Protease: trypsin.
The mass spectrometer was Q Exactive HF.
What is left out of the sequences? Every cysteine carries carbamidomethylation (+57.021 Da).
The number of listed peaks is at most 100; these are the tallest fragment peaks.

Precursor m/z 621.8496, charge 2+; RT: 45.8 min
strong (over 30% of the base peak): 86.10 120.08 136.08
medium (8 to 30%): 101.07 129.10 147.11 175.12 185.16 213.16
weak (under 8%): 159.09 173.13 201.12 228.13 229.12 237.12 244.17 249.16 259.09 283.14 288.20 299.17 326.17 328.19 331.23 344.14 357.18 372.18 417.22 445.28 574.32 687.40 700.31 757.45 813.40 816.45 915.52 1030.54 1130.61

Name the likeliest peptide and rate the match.
IVDVEIENLAK - almost certain

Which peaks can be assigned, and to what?
y1	147.11
y3	331.23
y4	445.28
y5	574.32
y6	687.40
y7	816.45
y8	915.52
y9	1030.54
b2	213.16
b3	328.19
y1-H2O	129.10
y2-NH3	201.12
a2	185.16
int. NL	228.13
int. VE	229.12
int. NLA	299.17
int. DVE	344.14
int. IEN	357.18
int. EIE	372.18
imm(L/I)	86.10

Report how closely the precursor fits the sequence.
Using the theoretical m/z of 621.8506, one obtains an error of -1.7 ppm.

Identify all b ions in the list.
b2 and b3.

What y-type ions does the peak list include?
y1, y3, y4, y5, y6, y7, y8 and y9.